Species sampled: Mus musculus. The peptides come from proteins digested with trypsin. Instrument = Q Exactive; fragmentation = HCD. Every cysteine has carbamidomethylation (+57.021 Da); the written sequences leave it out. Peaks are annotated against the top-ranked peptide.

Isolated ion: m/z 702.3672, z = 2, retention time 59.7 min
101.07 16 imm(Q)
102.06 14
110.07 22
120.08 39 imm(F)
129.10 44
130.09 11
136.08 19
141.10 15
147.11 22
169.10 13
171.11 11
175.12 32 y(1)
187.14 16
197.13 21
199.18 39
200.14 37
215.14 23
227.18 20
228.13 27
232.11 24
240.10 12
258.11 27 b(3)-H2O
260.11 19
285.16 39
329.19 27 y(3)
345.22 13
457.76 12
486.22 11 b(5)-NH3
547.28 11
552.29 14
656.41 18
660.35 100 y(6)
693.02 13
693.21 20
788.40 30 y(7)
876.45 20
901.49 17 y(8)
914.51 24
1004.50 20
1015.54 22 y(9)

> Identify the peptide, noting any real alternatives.
SSTLNLQPSFPGR
Chance of being right: 0.99

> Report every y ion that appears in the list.
y1, y3, y6, y7, y8 and y9.

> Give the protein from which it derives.
E3 ubiquitin-protein ligase TRIM9 (Trim9, Q8C7M3), residues 572 to 584.